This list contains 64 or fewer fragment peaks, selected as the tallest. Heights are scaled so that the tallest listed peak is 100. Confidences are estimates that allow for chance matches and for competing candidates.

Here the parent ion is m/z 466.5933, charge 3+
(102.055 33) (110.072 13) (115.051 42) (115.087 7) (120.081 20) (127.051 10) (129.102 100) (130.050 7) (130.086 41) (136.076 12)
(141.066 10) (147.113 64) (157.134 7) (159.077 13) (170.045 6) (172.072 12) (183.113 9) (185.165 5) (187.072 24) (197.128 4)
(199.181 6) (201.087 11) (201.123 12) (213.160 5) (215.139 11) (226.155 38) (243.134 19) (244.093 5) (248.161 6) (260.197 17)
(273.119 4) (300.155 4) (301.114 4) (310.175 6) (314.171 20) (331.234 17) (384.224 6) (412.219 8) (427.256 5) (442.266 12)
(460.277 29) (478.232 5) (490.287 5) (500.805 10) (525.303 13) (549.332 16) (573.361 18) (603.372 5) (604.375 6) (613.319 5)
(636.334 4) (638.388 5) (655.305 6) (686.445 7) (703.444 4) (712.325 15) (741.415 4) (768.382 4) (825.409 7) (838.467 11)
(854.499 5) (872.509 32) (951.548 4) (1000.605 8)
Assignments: 147.113 y(1), 260.197 y(2), 331.234 y(3), 460.277 y(4), 573.361 y(5), 686.445 y(6), 872.509 y(8), 1000.605 y(9), 500.805 y(9)²⁺, 549.332 y(10)²⁺, 115.051 b(2), 172.072 b(3), 301.114 b(4), 712.325 b(8), 825.409 b(9), 129.102 y(1)-H2O, 130.086 y(1)-NH3, 442.266 y(4)-H2O, 854.499 y(8)-H2O, 273.119 a(4), 159.077 internal GE-CO, 187.072 internal GE, 201.087 internal EA, 215.139 internal EL-CO, 226.155 internal PK, 243.134 internal EL, 244.093 internal GGE, 300.155 internal GEL, 314.171 internal LEA, 412.219 internal GEPK, 427.256 internal LLEA, 525.303 internal PKGEL, 638.388 internal PKGELL, 102.055 imm. E
Interpretation: GGGEPKGELLEAIK
Confidence: 99%
PTMs: none; Theoretical neutral mass: 1396.7562 Da; Explained intensity: 76%; Backbone bonds with an ion: 11 of 13; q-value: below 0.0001; Protein: Superoxide dismutase [Mn], mitochondrial (Sod2, P09671); Organism: Mus musculus

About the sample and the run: Sampled organism(s): Mus musculus. Sample conditions: fraction: SAX fraction pH 11. The peptides result from digestion with trypsin. Ions fragmented via HCD.